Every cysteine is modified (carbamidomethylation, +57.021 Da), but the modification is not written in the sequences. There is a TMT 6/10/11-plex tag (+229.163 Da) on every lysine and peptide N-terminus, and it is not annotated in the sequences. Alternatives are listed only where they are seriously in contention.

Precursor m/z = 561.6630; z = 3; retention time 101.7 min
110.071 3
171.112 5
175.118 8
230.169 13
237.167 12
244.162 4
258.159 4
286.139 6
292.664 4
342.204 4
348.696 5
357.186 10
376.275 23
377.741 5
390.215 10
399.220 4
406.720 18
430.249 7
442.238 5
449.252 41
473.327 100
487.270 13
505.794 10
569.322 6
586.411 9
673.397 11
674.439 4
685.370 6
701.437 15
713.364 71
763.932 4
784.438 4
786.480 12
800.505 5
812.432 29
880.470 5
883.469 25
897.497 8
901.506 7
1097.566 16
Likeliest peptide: AEGPEVAVDLPK (firm)
Mods: only the fixed ones; Molecular formula: C70[13C]8H129N15[15N]2O23; Theoretical neutral mass: 1681.9656 Da; Share of listed intensity explained: 66%; Bonds covered: 9 of 11; Protein match: AHNAK nucleoprotein (AHNAK, A0ABI8ARF9); Organism: Felis catus; Measured neutral mass: 1681.967 Da; Order not shown by the fragments: A1-E2, P4-E5
Assigned peaks:
| m/z | ion |
|---|---|
| 171.112 | int VA |
| 230.169 | tag ion |
| 237.167 | y(2)^2 |
| 286.139 | int AVD |
| 376.275 | y(1) |
| 399.220 | int EVAV |
| 430.249 | b(2) |
| 473.327 | y(2) |
| 487.270 | b(3) |
| 586.411 | y(3) |
| 685.370 | a(5) |
| 701.437 | y(4) |
| 713.364 | b(5) |
| 784.438 | a(6) |
| 800.505 | y(5) |
| 812.432 | b(6) |
| 883.469 | b(7) |
| 1097.566 | b(9) |

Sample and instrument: Origin (species): Felis catus. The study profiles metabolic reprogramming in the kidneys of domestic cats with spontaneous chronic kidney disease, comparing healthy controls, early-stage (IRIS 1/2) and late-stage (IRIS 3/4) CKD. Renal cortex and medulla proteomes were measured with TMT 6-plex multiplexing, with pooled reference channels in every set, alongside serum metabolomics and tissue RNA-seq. The sample: material: kidney cortex. Protein digestion was performed with trypsin. Note that the instrument was Orbitrap Fusion Lumos.